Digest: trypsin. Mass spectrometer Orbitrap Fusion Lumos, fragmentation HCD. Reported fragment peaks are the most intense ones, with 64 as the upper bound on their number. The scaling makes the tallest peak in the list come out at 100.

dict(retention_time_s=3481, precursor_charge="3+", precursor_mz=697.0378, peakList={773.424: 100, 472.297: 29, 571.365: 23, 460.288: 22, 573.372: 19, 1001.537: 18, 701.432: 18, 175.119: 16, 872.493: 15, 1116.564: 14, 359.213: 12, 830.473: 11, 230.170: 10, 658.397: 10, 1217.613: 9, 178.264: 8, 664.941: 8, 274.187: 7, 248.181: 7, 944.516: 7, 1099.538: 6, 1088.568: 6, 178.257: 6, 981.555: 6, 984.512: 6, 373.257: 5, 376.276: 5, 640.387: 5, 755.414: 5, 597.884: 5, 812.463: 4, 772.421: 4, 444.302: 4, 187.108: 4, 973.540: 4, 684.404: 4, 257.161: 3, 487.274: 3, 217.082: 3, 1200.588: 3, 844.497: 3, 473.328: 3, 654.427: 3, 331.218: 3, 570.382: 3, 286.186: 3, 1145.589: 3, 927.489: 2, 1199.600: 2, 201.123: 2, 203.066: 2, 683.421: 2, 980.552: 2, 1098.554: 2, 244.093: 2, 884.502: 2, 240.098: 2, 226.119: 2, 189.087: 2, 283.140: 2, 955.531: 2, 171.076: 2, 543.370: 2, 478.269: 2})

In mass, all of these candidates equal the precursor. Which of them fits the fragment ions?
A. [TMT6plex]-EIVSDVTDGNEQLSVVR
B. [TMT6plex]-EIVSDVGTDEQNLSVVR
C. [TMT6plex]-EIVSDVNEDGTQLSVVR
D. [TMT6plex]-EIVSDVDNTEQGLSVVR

A: [TMT6plex]-EIVSDVTDGNEQLSVVR.

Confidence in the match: 99%
Peak assignments: 175.119 [y1]; 187.108 [VS internal]; 189.087 [TD-CO internal]; 201.123 [VT internal]; 203.066 [SD internal]; 217.082 [TD internal]; 230.170 [cleaved tag]; 244.093 [NE internal]; 257.161 [y2-NH3]; 274.187 [y2]; 331.218 [a1]; 359.213 [b1]; 373.257 [y3]; 444.302 [a2]; 460.288 [y4]; 472.297 [b2]; 543.370 [a3]; 571.365 [b3]; 573.372 [y5]; 640.387 [b4-H2O]; 658.397 [b4]; 683.421 [y6-H2O]; 684.404 [y6-NH3]; 701.432 [y6]; 755.414 [b5-H2O]; 773.424 [b5]; 812.463 [y7-H2O]; 830.473 [y7]; 844.497 [a6]; 872.493 [b6]; 927.489 [y8-NH3]; 944.516 [y8]; 955.531 [b7-H2O]; 973.540 [b7]; 984.512 [y9-NH3]; 1001.537 [y9]; 1088.568 [b8]; 1098.554 [y10-H2O]; 1099.538 [y10-NH3]; 1116.564 [y10]; 1145.589 [b9]; 1199.600 [y11-H2O]; 1200.588 [y11-NH3]; 1217.613 [y11]